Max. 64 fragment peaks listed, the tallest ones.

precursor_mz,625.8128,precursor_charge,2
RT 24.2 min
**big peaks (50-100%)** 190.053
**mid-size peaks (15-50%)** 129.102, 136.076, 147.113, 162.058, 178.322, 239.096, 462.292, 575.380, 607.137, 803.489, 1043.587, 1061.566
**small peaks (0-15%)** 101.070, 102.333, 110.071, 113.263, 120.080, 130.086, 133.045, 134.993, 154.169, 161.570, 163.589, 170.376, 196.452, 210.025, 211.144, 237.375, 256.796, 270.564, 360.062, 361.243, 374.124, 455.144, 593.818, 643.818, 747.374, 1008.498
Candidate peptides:
1) [+42.0106]-M[+15.9949]EEDILTTLK (99%)
Formula: C53H91N11O21S
Monoisotopic mass: 1249.6112 Da
Mass error: -0.1 ppm
Bond coverage: 6 of 9
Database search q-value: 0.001
Residues whose order the peaks leave open: D4-I5, T8-L9
Explained peaks:
m/z 129.102: y1-H2O
m/z 130.086: y1-NH3
m/z 147.113: y1
m/z 162.058: a1
m/z 190.053: b1
m/z 361.243: y3
m/z 462.292: y4
m/z 575.380: y5
m/z 803.489: y7
m/z 1061.566: y9

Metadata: The specimen is from Xenopus laevis. Sample details: material: egg extract replicating chromatin; fraction: band 10. Enzyme: trypsin. Data were collected on Orbitrap Fusion Lumos.